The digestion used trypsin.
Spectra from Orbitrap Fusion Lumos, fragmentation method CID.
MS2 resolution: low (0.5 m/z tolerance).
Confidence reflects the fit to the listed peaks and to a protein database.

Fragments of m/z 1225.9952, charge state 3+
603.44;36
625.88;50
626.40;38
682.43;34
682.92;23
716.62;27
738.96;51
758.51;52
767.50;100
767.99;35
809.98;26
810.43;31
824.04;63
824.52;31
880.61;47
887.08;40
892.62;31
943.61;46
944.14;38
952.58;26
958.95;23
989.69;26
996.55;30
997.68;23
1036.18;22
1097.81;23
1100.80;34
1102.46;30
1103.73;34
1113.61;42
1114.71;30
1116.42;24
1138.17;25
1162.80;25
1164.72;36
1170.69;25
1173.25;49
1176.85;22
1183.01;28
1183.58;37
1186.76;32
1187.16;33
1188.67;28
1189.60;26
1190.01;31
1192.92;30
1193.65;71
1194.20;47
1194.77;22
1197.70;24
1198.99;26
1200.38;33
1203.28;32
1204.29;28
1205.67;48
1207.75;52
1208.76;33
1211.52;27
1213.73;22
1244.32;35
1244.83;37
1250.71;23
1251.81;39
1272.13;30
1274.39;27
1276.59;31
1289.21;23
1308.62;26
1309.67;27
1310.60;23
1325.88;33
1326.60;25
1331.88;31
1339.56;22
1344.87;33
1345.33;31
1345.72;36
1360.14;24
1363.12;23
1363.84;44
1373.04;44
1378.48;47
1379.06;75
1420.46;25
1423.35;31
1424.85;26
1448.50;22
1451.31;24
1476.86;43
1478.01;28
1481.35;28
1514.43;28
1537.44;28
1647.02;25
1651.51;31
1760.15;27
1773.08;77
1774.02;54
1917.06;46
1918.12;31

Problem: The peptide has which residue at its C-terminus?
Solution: The residue is lysine (K).

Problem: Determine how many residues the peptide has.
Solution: Peptide length = 28 residues.

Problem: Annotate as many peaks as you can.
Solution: 603.44 = y(3)+, 716.62 = y(4)+, 989.69 = y(6)+, 1103.73 = y(7)+, 1331.88 = y(9)+, 1773.08 = y(13)+, 1917.06 = y(15)+, 958.95 = y(15)++, 1100.80 = y(18)++, 1213.73 = y(20)++, 1339.56 = y(22)++, 758.51 = b(4)+, 1113.61 = b(7)+, 1250.71 = b(8)+, 625.88 = b(8)++, 1363.84 = b(9)+, 682.43 = b(9)++, 1476.86 = b(10)+, 738.96 = b(10)++, 767.50 = b(11)++, 1647.02 = b(12)+, 824.04 = b(12)++, 1760.15 = b(13)+, 880.61 = b(13)++, 952.58 = b(15)++, 1173.25 = b(19)++, 1537.44 = b(25)++, 1114.71 = b(7)+ isotope, 1478.01 = b(10)+ isotope, 1774.02 = y(13)+ isotope, 1918.12 = y(15)+ isotope

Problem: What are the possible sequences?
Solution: {"[+229.1629]-HYLDQLNHILGILGSPSQEDLNC[+57.0215]IINLK[+229.1629]": "very strong, 99%"}

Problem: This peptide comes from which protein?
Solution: Mitogen-activated protein kinase 1 (Mapk1, P63085), residues 230 to 257.